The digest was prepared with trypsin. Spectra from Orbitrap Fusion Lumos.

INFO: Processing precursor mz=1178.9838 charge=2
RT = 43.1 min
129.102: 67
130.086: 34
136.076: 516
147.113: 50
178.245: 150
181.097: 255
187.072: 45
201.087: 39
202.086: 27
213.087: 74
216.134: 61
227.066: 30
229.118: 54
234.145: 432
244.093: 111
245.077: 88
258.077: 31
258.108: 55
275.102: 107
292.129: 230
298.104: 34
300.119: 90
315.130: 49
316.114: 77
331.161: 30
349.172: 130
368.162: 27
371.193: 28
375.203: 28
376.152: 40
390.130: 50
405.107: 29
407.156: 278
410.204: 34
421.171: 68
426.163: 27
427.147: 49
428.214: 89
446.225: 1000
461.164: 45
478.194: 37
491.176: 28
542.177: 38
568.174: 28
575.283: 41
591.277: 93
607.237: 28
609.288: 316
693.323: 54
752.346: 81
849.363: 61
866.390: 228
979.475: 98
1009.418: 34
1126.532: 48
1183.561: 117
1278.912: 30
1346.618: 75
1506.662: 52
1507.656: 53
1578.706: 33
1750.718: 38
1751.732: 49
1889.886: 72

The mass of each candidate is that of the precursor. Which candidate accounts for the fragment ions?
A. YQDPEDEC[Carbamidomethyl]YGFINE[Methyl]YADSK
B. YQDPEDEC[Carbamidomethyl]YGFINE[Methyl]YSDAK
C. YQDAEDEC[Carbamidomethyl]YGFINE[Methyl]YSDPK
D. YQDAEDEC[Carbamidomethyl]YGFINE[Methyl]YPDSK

YQDAEDEC[Carbamidomethyl]YGFINE[Methyl]YPDSK, option D. Per candidate, the matched b and y ions number 5 for A, 3 for B, 15 for C and 17 for D.

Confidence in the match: high
Peaks accounted for:
y1-H2O 129.102
y1-NH3 130.086
imm(Y) 136.076
y1 147.113
DA internal 187.072
AE internal 201.087
PD internal 213.087
y2-H2O 216.134
ED-H2O internal 227.066
y2 234.145
QD internal 244.093
ED internal 245.077
NE[Methyl] internal 258.108
b2-NH3 275.102
b2 292.129
DAE-H2O internal 298.104
PDS internal 300.119
QDA internal 315.130
DAE internal 316.114
y3-H2O 331.161
y3 349.172
YGF internal 368.162
INE[Methyl] internal 371.193
FIN internal 375.203
YPD internal 376.152
b3-NH3 390.130
DEC[Carbamidomethyl] internal 405.107
b3 407.156
NE[Methyl]Y internal 421.171
y4-H2O 428.214
y4 446.225
b4-NH3 461.164
b4 478.194
DEC[Carbamidomethyl]Y internal 568.174
y5-H2O 591.277
b5 607.237
y5 609.288
y6 752.346
y7-NH3 849.363
y7 866.390
y8 979.475
y9 1126.532
y10 1183.561
y11 1346.618
y12 1506.662
y12 isotope 1507.656
y14 1750.718
y14 isotope 1751.732